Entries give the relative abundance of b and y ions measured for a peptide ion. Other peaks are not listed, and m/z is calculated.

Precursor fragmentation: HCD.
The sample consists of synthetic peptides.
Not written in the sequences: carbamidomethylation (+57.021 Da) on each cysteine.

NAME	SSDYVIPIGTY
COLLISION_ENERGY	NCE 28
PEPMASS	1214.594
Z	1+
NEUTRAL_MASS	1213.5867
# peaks
182.0812|2.0 (y1)
290.0983|2.0 (b3)
340.1503|4.0 (y3)
453.1616|11.0 (b4)
453.2344|1.0 (y4)
550.2871|100.0 (y5)
552.2300|29.0 (b5)
663.3712|12.0 (y6)
665.3141|9.0 (b6)
762.3668|4.0 (b7)
875.4509|2.0 (b8)
932.4724|1.0 (b9)
1033.5200|1.0 (b10)
END

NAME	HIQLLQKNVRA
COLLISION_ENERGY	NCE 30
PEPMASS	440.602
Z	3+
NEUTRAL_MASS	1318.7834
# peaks
246.1561|6.0 (y2)
251.1503|35.0 (b2)
294.1848|14.0 (y5 2+)
345.2245|20.0 (y3)
358.2141|4.0 (y6 2+)
379.2088|48.0 (b3)
414.7561|8.0 (y7 2+)
459.2674|88.0 (y4)
471.2982|3.0 (y8 2+)
492.2929|100.0 (b4)
535.3275|20.0 (y9 2+)
587.3624|80.0 (y5)
591.8695|37.0 (y10 2+)
605.3770|38.0 (b5)
715.4210|63.0 (y6)
733.4355|7.0 (b6)
828.5050|16.0 (y7)
941.5891|8.0 (y8)
END

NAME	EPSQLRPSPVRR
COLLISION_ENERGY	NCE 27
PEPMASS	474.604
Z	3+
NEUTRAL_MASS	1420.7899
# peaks
175.1190|34.9 (y1)
227.1026|4.7 (b2)
264.1743|18.6 (y4 2+)
331.2201|2.3 (y2)
356.2166|34.9 (y6 2+)
430.2885|2.3 (y3)
434.2672|25.6 (y7 2+)
448.2352|4.7 (b8 2+)
490.8092|34.9 (y8 2+)
527.3412|11.6 (y4)
554.8385|18.6 (y9 2+)
598.3546|100.0 (y10 2+)
624.3464|34.9 (b11 2+)
646.8809|23.3 (y11 2+)
711.4260|11.6 (y6)
END

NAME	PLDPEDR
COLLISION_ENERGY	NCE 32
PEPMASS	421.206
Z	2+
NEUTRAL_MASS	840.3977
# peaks
175.1190|18.0 (y1)
211.1441|9.0 (b2)
258.6243|2.0 (y4 2+)
290.1459|14.0 (y2)
326.1711|11.0 (b3)
419.1885|2.0 (y3)
516.2413|100.0 (y4)
631.2682|19.0 (y5)
744.3522|17.0 (y6)
END

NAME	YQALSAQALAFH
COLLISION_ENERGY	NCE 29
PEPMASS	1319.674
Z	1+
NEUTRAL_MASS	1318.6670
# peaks
156.0768|50.0 (y1)
292.1292|26.0 (b2)
303.1452|42.0 (y2)
363.1663|55.0 (b3)
374.1823|48.0 (y3)
476.2504|30.0 (b4)
487.2664|62.0 (y4)
558.3035|86.0 (y5)
563.2824|15.0 (b5)
634.3195|39.0 (b6)
686.3621|39.0 (y6)
757.3992|38.0 (y7)
762.3781|34.0 (b7)
833.4152|100.0 (b8)
844.4312|53.0 (y8)
946.4993|55.0 (b9)
957.5153|21.0 (y9)
1017.5364|61.0 (b10)
1028.5524|32.0 (y10)
1164.6047|36.0 (b11)
END

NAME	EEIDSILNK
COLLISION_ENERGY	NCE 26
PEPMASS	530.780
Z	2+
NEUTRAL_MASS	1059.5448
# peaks
147.1128|9.0 (y1)
259.0925|26.0 (b2)
261.1557|28.0 (y2)
372.1765|2.0 (b3)
374.2398|32.0 (y3)
401.7371|19.0 (y7 2+)
487.3239|14.0 (y4)
574.3559|41.0 (y5)
689.3828|100.0 (y6)
802.4669|50.0 (y7)
931.5095|3.0 (y8)
END

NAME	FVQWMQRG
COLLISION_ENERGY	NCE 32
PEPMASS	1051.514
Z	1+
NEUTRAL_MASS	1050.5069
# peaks
232.1404|7.0 (y2)
247.1441|18.0 (b2)
360.1990|11.0 (y3)
375.2027|100.0 (b3)
491.2395|10.0 (y4)
561.2820|41.0 (b4)
677.3188|12.0 (y5)
692.3225|14.0 (b5)
805.3774|7.0 (y6)
820.3810|6.0 (b6)
976.4822|21.0 (b7)
END

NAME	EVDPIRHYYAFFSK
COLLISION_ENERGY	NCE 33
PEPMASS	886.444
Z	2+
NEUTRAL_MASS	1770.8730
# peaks
147.1128|29.0 (y1)
234.1448|65.0 (y2)
381.2133|48.0 (y3)
505.7563|41.0 (b8 2+)
528.2817|28.0 (y4)
587.2880|40.0 (b9 2+)
599.3188|18.0 (y5)
622.8066|87.0 (b10 2+)
696.3408|32.0 (b11 2+)
710.3832|10.0 (b6)
714.8748|100.0 (y11 2+)
762.3821|11.0 (y6)
769.8750|6.0 (b12 2+)
772.3882|6.0 (y12 2+)
813.3910|8.0 (b13 2+)
847.4421|14.0 (b7)
1010.5054|14.0 (b8)
1173.5687|14.0 (b9)
1218.6055|7.0 (y9)
1244.6058|24.0 (b10)
1391.6743|25.0 (b11)
1428.7423|6.0 (y11)
1538.7427|13.0 (b12)
END

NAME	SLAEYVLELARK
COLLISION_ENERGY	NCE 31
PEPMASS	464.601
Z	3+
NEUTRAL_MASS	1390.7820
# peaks
147.1128|5.0 (y1)
201.1234|60.0 (b2)
272.1605|9.0 (b3)
303.2139|8.0 (y2)
365.2345|14.0 (y6 2+)
374.2510|19.0 (y3)
414.7687|10.0 (y7 2+)
487.3351|30.0 (y4)
496.3004|37.0 (y8 2+)
560.8217|24.0 (y9 2+)
596.3402|100.0 (y10 2+)
616.3777|66.0 (y5)
652.8823|7.0 (y11 2+)
729.4617|98.0 (y6)
828.5302|42.0 (y7)
991.5935|29.0 (y8)
END

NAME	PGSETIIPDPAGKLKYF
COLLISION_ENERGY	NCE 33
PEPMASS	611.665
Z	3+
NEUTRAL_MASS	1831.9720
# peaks
155.0815|10.0 (b2)
166.0863|36.0 (y1)
242.1135|9.0 (b3)
329.1496|18.0 (y2)
371.1561|27.0 (b4)
378.2262|2.0 (y6 2+)
413.7447|4.0 (y7 2+)
457.2445|9.0 (y3)
462.2711|100.0 (y8 2+)
472.2038|29.0 (b5)
519.7845|7.0 (y9 2+)
568.3110|30.0 (y10 2+)
570.3286|5.0 (y4)
585.2878|50.0 (b6)
624.8530|5.0 (y11 2+)
698.3719|27.0 (b7)
755.4450|17.0 (y6)
826.4822|12.0 (y7)
834.4538|3.0 (b16 2+)
910.4517|13.0 (b9)
923.5349|53.0 (y8)
1038.5619|7.0 (y9)
1135.6146|31.0 (y10)
1248.6987|2.0 (y11)
END